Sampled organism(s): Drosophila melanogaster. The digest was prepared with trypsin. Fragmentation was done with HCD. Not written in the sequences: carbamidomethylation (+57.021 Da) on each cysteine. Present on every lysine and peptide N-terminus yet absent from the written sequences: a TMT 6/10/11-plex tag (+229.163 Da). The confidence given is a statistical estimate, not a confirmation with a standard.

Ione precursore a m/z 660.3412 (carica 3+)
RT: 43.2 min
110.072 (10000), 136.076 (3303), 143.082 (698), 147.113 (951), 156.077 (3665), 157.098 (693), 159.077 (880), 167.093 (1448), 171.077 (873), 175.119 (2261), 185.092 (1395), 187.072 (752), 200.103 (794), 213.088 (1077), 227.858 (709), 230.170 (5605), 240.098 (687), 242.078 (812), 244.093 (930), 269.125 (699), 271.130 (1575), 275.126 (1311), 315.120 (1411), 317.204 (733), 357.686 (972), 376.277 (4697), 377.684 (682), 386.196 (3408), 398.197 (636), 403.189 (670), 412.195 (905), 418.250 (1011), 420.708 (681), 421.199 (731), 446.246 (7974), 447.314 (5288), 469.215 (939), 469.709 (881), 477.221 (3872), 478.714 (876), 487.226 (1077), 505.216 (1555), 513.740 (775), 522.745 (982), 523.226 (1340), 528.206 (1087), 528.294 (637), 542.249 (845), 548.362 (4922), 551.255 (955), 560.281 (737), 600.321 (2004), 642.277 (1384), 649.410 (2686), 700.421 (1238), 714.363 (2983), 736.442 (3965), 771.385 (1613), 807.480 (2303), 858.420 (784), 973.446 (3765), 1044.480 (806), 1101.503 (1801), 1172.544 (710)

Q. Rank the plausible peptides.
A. SEPGNGSDAGAASTTAK - firm, 99%

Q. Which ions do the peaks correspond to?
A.
| m/z | ion |
|---|---|
| 143.082 | internal AA |
| 159.077 | internal AS |
| 187.072 | internal DA |
| 200.103 | internal AGA |
| 230.170 | tag ion |
| 244.093 | internal DAG |
| 269.125 | internal PGN |
| 317.204 | b1 |
| 376.277 | y1 |
| 418.250 | a2 |
| 446.246 | b2 |
| 447.314 | y2 |
| 528.206 | internal PGNGSD |
| 548.362 | y3 |
| 600.321 | b4 |
| 649.410 | y4 |
| 714.363 | b5 |
| 736.442 | y5 |
| 771.385 | b6 |
| 807.480 | y6 |
| 858.420 | b7 |
| 973.446 | b8 |
| 1044.480 | b9 |
| 1101.503 | b10 |
| 1172.544 | b11 |

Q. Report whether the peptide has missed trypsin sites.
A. There are none.

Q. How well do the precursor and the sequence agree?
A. Computed m/z 660.3409, giving +0.4 ppm error.

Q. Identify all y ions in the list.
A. y1, y2, y3, y4, y5 and y6.